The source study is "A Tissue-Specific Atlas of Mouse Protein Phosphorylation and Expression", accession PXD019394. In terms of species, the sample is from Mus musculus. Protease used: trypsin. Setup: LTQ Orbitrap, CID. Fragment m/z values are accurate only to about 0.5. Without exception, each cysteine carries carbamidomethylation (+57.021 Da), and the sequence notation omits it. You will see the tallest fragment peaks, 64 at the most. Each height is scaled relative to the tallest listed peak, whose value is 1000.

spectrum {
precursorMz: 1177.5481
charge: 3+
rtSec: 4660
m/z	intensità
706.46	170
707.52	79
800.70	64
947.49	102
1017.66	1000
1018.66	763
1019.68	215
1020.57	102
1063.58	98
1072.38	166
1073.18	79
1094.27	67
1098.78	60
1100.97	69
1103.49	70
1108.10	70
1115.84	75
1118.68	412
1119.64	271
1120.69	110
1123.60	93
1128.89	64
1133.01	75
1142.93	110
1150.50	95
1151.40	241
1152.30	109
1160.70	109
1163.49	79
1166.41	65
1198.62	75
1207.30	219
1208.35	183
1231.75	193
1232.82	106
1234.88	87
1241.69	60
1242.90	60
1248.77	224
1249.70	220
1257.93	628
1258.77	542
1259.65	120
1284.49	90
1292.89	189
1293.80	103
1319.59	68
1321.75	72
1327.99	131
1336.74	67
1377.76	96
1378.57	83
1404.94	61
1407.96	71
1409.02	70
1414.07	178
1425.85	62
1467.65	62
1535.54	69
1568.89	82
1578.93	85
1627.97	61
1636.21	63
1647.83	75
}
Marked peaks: y6 = 706.46 | y6 iso1 = 707.52 | b9 = 947.49 | y9 = 1017.66 | y9 iso1 = 1018.66 | b19++ = 1094.27 | y10 = 1118.68 | y10 iso1 = 1119.64 | b20++ = 1150.50 | b21++ = 1207.30 | y11 = 1231.75 | y11 iso1 = 1232.82 | b22-H2O++ = 1248.77 | b22++ = 1257.93 | y22++ = 1292.89 | b12 = 1319.59 | b27++ = 1535.54 | b15 = 1647.83
Candidate peptides: {"VEAVDADCSPQFSQICSYEILTPDVPFTVDK": "weak"}